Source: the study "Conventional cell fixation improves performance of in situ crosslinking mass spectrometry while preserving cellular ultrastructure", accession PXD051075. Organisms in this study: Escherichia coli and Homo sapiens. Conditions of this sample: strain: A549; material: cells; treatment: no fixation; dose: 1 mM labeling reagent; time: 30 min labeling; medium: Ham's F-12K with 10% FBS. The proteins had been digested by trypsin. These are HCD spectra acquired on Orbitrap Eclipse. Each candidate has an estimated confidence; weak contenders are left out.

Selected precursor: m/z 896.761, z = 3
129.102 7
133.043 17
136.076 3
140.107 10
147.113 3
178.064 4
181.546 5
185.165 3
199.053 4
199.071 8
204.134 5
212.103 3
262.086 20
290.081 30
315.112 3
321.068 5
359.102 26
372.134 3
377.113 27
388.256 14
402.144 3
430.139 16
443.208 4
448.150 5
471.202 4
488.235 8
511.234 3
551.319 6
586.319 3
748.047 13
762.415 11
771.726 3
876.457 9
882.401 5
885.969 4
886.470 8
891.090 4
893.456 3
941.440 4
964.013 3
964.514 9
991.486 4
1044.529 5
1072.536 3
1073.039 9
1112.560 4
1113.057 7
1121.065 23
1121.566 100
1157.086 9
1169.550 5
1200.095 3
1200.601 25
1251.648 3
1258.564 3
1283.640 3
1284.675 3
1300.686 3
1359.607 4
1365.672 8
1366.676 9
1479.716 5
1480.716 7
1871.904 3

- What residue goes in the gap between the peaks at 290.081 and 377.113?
  The interval measures 87.032 and matches serine (S), residue mass 87.032.

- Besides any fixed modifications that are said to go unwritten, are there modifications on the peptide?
  Yes, namely carbamidomethylation on C1, carbamidomethylation on C7 and propionylation on K21.

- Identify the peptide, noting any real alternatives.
  C[Carbamidomethyl]ESAPGC[Carbamidomethyl]GVWQRPVIDNPNYK[Propionyl]GK (prob. 90%)

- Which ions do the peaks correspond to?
  y1 147.113 | y2 204.134 | y3 388.256 | y4 551.319 | y6 762.415 | y7 876.457 | y8 991.486 | y11 1300.686 | y14++ 885.969 | y16++ 964.013 | y18++ 1072.536 | y19++ 1121.065 | y21++ 1200.095 | b2 290.081 | b3 377.113 | b4 448.150 | y1-H2O 129.102 | y19-NH3++ 1112.560 | b3-H2O 359.102 | b4-H2O 430.139 | a1 133.043 | a2 262.086 | precursor-NH3+++ 891.090 | internal NP 212.103 | internal PGC[Carbamidomethyl] 315.112 | internal PGC[Carbamidomethyl]G 372.134 | internal PGC[Carbamidomethyl]GV 471.202 | imm. Y 136.076 | y14++ isotope 886.470 | y19-NH3++ isotope 1113.057

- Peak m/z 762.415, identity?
  The peak at m/z 762.415 is y6: the last 6 residues (PNYKGK), charge 1+.

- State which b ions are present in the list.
  b2, b3 and b4.